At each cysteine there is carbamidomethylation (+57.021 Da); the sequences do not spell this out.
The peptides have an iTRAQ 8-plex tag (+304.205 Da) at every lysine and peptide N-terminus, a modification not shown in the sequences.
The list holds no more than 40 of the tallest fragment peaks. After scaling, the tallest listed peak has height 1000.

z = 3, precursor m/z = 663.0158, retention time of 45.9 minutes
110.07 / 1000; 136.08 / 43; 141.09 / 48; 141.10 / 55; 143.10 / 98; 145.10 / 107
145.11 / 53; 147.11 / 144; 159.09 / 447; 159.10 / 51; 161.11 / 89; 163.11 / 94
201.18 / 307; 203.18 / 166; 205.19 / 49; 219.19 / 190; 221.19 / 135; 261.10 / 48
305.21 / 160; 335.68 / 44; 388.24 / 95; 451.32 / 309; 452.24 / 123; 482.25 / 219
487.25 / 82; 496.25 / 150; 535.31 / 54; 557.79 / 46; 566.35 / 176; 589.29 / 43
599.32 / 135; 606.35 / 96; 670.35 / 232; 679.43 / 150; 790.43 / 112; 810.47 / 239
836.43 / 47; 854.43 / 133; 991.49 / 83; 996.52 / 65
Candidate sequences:
1) M[+15.9949]FAPSHWMLDK 99%
Modifications: oxidation on M1
Formula: C77[13C]14H139N21[15N]2O22S2
Error: -3.1 ppm
Intensity explained: 63%
Bond coverage: 9 of 10
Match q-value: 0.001
Protein: 40S ribosomal protein S4 (PCOR1329_LOCUS21485, A0ABN9RRE6)
Protein positions: 12-22
Neutral mass: 1986.026 Da
Order not fixed by the main ion series: P4-S5
Ion assignments: {"Imm-H": 110.07, "Imm-W": 159.09, "cleaved tag": 305.21, "y1+": 451.32, "b1+": 452.24, "b6-H2O++": 487.25, "b6++": 496.25, "y2+": 566.35, "b7++": 589.29, "b2+": 599.32, "b3-CH4SO+": 606.35, "b3+": 670.35, "y3+": 679.43, "b5-CH4SO+": 790.43, "y4+": 810.47, "b5-H2O+": 836.43, "b5+": 854.43, "b6+": 991.49}

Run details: The sample was prepared from Prorocentrum donghaiense. Experimental condition: material: cells; medium: K medium in filtered seawater (30 psu); itraq mix: 19, 22, 25 and 28 °C, two biological replicates each. Digestion of the proteins employed trypsin. MS2 spectra: HCD, acquired on Q Exactive.